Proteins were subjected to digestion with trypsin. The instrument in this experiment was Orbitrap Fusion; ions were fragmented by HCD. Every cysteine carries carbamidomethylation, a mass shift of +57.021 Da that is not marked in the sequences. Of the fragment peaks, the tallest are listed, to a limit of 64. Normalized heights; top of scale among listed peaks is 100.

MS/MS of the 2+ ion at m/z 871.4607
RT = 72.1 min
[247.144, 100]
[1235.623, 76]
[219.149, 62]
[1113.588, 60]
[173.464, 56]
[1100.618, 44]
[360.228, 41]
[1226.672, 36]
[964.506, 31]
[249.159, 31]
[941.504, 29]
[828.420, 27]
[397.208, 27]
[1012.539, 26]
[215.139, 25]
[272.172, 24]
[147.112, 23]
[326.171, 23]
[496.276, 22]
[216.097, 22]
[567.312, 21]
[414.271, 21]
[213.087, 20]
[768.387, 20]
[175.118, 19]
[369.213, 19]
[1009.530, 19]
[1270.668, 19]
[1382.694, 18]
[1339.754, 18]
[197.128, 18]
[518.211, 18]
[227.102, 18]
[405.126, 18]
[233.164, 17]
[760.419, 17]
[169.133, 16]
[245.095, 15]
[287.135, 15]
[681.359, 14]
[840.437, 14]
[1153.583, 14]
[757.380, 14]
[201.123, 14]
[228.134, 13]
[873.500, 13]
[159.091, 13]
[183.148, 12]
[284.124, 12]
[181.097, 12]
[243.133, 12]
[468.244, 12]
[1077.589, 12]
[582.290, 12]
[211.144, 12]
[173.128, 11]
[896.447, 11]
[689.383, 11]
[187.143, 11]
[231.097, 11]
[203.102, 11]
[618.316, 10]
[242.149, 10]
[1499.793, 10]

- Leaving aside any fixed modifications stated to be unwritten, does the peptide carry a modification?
  No modification to report.

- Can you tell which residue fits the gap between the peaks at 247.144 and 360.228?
  gap=113.084; residue=leucine or isoleucine (L/I); residue mass=113.084

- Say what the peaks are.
  147.11 = y1 +K, 397.21 = y3 +SY, 681.36 = y6 +GNI, 768.39 = y7 +S, 896.45 = y8 +Q, 1009.53 = y9 +L, 1235.62 = y11 +PE, 618.32 = y11++, 1382.69 = y12 +F, 247.14 = b2 +VF, 360.23 = b3 +I, 219.15 = a2, 468.24 = internal PELQ

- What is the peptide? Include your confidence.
  VFIFPELQSGNISYK
Confidence: 99%

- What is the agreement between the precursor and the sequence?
  The error is -1.0 ppm, given a calculated m/z of 871.4616.

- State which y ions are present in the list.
  y1, y3, y6, y7, y8, y9, y11 and y12.

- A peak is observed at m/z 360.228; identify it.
  m/z 360.228 is due to b3, that is, the first 3 residues (VFI), charge 1+.

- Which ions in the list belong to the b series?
  b2 and b3.